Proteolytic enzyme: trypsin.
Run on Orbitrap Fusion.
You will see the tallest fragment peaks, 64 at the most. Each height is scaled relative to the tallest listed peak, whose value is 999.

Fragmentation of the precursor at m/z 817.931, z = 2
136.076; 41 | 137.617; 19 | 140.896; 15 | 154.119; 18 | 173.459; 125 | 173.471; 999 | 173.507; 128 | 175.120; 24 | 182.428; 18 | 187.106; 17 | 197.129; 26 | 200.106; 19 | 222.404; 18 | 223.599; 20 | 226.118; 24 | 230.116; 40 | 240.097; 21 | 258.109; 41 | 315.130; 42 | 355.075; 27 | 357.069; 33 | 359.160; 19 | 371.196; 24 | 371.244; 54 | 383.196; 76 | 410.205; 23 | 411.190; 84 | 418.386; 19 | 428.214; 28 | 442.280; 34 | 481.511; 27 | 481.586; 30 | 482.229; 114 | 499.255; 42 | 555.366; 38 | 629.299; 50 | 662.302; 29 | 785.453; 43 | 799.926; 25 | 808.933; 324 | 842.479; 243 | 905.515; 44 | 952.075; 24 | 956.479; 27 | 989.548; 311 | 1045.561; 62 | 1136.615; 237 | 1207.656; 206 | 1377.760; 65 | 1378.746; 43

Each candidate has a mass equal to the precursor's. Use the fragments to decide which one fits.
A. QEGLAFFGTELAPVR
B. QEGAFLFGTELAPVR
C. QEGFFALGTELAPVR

Final answer: A, QEGLAFFGTELAPVR. Compare the matched b and y ions: 14 for A, 10 for B and 9 for C.

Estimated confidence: 99%
Ions assigned: precursor-H2O²⁺ = 808.933; y9 = 989.548; y8 = 842.479; y10 = 1136.615; y11 = 1207.656; b5-NH3 = 482.229; b4-NH3 = 411.190; y13 = 1377.760; y3 = 371.244; b6-NH3 = 629.299; y7 = 785.453; b5 = 499.255; b3 = 315.130; b2 = 258.109; a2 = 230.116; y5 = 555.366; y4 = 442.280; b4 = 428.214; internal PV = 197.129; internal EGLA = 371.196; y1 = 175.120; b4-H2O = 410.205; b2-H2O = 240.097